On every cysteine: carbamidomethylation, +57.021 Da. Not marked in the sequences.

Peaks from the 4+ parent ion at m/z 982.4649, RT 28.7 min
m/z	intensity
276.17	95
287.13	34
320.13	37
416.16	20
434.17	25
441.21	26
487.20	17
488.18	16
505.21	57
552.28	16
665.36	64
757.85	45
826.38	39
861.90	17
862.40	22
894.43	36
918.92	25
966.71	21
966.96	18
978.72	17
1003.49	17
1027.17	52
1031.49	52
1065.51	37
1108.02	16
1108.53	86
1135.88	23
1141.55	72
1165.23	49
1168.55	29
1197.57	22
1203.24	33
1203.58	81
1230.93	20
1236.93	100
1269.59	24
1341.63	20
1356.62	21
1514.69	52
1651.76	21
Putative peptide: AM[Oxidation]TNAVEDAGIRPEEITYINAHGTSTHHNDLFETR (confident, 99%)
Mods: oxidation on M2
Chemical formula: C166H256N50O59S
Calculated monoisotopic mass: 3925.8289 Da
Precursor error: +0.4 ppm
Share of listed intensity explained: 91%
Backbone bonds with an ion: 22 of 34
From protein: 3-oxoacyl-[acyl-carrier-protein] synthase 2 (fabF, A0AAQ2Z629)
Location: 281-315
Marked peaks: 276.17 [y2], 287.13 [internal-TNA], 320.13 [b3], 416.16 [b4-H2O], 434.17 [b4], 441.21 [b5-CH4SO], 487.20 [b5-H2O], 488.18 [b5-NH3], 505.21 [b5], 552.28 [y4], 665.36 [y5], 757.85 [y13 2+], 826.38 [y14 2+], 861.90 [y15 2+], 862.40 [y22 3+], 894.43 [y7], 918.92 [y16 2+], 1003.49 [y26 3+], 1027.17 [y27 3+], 1031.49 [y8], 1065.51 [y28 3+], 1108.53 [y29 3+], 1141.55 [y30 3+], 1165.23 [y31 3+], 1168.55 [y9], 1203.24 [y32 3+], 1203.58 [y32 3+ iso1], 1236.93 [y33 3+], 1269.59 [y10], 1341.63 [y23 2+], 1356.62 [y11], 1514.69 [y13], 1651.76 [y14]

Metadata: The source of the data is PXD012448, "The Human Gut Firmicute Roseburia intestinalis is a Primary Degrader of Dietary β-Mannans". Origin (species): Roseburia intestinalis L1-82. Digestion enzyme: trypsin. Mass spectrometer: Q Exactive. Fragmentation method: HCD.